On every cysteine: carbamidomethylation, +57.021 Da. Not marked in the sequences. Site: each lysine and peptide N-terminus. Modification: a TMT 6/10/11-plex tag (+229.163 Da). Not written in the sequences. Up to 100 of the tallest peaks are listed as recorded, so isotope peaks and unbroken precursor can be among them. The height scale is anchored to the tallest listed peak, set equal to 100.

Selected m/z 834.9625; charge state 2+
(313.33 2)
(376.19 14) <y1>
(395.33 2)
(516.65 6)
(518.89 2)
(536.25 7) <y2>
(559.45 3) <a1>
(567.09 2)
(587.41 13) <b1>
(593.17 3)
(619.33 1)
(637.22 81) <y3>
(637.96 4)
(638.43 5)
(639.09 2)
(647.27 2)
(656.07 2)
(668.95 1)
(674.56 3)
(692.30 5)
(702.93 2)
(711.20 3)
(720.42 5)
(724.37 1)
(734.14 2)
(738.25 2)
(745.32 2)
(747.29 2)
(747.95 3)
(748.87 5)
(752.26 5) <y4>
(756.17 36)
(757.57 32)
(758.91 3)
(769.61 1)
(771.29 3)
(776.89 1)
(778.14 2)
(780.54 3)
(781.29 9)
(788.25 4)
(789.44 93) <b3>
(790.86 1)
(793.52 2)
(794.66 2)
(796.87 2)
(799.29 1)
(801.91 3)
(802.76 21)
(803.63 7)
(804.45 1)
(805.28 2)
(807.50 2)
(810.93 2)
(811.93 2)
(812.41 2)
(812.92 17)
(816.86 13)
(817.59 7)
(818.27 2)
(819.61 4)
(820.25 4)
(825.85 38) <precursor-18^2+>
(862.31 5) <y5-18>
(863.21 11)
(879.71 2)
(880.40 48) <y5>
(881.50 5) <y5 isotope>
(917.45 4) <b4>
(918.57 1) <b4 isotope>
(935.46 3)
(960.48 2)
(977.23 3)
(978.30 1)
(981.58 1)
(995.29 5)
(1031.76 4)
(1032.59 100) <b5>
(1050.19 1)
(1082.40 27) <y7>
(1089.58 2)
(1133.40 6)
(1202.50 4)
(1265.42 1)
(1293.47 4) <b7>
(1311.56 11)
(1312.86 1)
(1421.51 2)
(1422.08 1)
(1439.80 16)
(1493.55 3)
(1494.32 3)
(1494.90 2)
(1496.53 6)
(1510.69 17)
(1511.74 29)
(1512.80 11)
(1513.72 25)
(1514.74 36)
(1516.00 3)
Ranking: {"KSDQDTCK": 0.99}
Calculated mass: 1667.9121 Da
Protein match: Solute carrier family 12 member 2 (Slc12a2, P55012)
Organism: Mus musculus
Order not shown by the fragments: S2-D3

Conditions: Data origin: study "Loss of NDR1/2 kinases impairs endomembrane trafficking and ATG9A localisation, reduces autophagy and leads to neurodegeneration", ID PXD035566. Taxonomy: Mus musculus. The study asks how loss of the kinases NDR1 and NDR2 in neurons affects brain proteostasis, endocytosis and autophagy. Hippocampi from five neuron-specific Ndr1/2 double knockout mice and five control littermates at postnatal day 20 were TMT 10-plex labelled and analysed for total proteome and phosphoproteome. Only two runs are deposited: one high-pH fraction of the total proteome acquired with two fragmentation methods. The sample: strain: C57BL/6J background; material: hippocampus; time: postnatal day 20; extract: total proteome (phospho-enrichment flow-through), high-pH reversed-phase fraction; tmt mix: 5 control and 5 Ndr1/2 double knockout hippocampi; fraction: high-pH fraction 4. Protease: trypsin. Fragmentation was carried out by CID, with Orbitrap Eclipse as the instrument. Fragment tolerance: 0.5 m/z.